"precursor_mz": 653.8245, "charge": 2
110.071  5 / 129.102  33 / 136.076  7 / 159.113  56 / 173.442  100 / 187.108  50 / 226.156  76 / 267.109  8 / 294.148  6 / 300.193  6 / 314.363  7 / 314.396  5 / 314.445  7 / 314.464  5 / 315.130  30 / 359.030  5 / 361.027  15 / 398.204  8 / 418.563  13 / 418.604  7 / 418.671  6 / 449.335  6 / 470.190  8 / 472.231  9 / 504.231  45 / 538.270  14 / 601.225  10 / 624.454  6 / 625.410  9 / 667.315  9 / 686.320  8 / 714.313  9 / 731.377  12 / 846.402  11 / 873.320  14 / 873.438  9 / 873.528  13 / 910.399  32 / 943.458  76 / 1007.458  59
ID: SVLPDQEMLM(+15.99)K (prob. 95%)
Monoisotopic mass: 1305.6309 Da
Matched intensity: 54%
Backbone bonds with an ion: 6 of 10
Protein: E3 ubiquitin-protein ligase UBR3 (UBR3, Q6ZT12)
Stretches of unproven order: S1-V2, D5-Q6, M8-L9, M10-K11
Marked peaks: 943.458 (y8-CH4SO), 1007.458 (y8), 159.113 (a2), 187.108 (b2), 504.231 (y8++), 129.102 (y1-H2O), 910.399 (y7), 538.270 (y4), 731.377 (y6-CH4SO), 846.402 (y7-CH4SO), 601.225 (int(PDQEM)), 667.315 (y5), 472.231 (y8-CH4SO++), 714.313 (int(PDQEML)), 470.190 (int(PDQE)), 294.148 (y2), 300.193 (b3)

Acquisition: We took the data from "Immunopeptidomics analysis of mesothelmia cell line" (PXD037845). Derived from Homo sapiens. The analysis was done without digesting the sample with a protease. Source instrument: Orbitrap Fusion.